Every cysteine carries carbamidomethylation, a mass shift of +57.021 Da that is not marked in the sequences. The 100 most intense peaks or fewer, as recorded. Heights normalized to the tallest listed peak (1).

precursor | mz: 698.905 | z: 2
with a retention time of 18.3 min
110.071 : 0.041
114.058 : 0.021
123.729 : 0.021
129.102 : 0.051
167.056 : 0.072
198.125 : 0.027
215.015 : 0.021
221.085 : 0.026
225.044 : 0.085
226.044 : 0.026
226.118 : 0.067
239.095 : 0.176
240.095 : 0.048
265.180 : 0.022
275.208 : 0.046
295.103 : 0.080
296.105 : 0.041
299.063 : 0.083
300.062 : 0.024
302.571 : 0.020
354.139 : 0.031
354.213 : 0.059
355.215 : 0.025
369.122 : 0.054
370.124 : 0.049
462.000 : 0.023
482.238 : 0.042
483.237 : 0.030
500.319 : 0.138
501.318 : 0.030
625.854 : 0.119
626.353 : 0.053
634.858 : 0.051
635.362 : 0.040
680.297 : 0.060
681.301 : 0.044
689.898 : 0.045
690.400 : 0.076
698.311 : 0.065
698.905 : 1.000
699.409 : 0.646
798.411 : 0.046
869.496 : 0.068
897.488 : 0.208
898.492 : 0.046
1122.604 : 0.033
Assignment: RSAPGGGSKVPQKK
ID confidence: probable, 90%
Lower-ranked matches: none in contention
Modifications: none; Elemental formula: C59H105N21O18; Calculated mass: 1395.7946 Da; Intensity explained: 68%; Bond coverage: 4 of 13; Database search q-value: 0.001; From protein: Nucleophosmin (NPM1, P06748); Position in protein: 142-155; Measured neutral mass: 1395.795 Da; Residues the ladder does not order: R1-K9, P11-Q12
Assignments: y1-H2O = 129.102, internal-APG = 226.118, y2 = 275.208, internal-PQK = 354.213, internal-PQK isotope = 355.215, y4 = 500.319, y4 isotope = 501.318, b13^2+ = 625.854, b13^2+ isotope = 626.353, prec-H2O^2+ = 689.898, prec-NH3^2+ = 690.400, prec^2+ = 698.905, prec^2+ isotope = 699.409, b9 = 798.411, a10 = 869.496, b10 = 897.488, b10 isotope = 898.492, b12 = 1122.604

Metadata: The study covers Homo sapiens and Mus musculus. The digesting enzyme was trypsin. The instrument in this experiment was Q Exactive.